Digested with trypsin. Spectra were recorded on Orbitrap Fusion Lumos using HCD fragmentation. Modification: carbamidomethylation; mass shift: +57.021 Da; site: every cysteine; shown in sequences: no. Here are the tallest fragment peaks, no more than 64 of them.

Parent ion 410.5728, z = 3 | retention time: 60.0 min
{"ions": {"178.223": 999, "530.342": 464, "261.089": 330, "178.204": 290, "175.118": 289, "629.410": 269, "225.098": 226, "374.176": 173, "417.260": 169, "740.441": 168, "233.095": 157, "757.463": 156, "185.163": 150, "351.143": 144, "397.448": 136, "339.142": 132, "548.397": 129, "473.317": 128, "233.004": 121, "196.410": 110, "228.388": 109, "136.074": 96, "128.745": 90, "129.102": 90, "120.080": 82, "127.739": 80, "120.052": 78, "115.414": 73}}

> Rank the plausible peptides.
MELVQVLK(gg)R (confidence 0.99)

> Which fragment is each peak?
175.118 is y1 +R; 417.260 is y2 +K(gg); 530.342 is y3 +L; 629.410 is y4 +V; 757.463 is y5 +Q; 261.089 is b2 +ME; 374.176 is b3 +L; 740.441 is y5-NH3; 233.095 is a2

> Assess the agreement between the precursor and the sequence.
Using the theoretical m/z of 410.5727, one obtains an error of +0.3 ppm.

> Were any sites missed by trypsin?
The peptide contains none.